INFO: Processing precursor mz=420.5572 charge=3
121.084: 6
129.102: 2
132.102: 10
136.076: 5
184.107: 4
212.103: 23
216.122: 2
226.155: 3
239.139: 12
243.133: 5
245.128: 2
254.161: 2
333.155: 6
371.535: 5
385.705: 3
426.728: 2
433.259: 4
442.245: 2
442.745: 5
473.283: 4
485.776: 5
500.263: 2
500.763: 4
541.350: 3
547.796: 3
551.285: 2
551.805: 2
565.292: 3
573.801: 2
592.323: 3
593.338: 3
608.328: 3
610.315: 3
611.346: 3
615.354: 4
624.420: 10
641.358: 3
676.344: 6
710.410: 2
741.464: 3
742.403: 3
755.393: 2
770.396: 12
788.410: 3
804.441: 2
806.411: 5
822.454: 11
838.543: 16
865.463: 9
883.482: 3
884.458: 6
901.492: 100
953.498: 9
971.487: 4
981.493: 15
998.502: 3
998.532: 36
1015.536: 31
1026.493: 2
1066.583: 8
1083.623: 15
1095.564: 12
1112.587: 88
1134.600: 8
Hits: {"FPNPKRMQEL": "99%"}
Modifications: none | Molecular formula: C56H90N16O15S | Precursor error: +0.4 ppm | Cleavages seen: 7 of 9 | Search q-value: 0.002 | Organism: Homo sapiens | Neutral mass: 1258.650 Da
Matched peaks: y1 132.102; internal PN-CO 184.107; internal PN 212.103; internal PK 226.155; y2-H2O 243.133; b2 245.128; y9+++ 371.535; y7-H2O++ 442.245; b8++ 500.263; y9-H2O++ 547.796; internal PKRMQ 641.358; y5 676.344; internal PKRMQE 770.396; y6 804.441; y7-H2O 883.482; y7-NH3 884.458; y7 901.492; y8-NH3 998.502; y8 1015.536; y9-NH3 1095.564; y9 1112.587

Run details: The biological material was derived from Homo sapiens. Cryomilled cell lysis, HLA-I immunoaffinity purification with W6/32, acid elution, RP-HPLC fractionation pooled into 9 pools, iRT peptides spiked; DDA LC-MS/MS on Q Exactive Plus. Digestion protocol: none (no protease).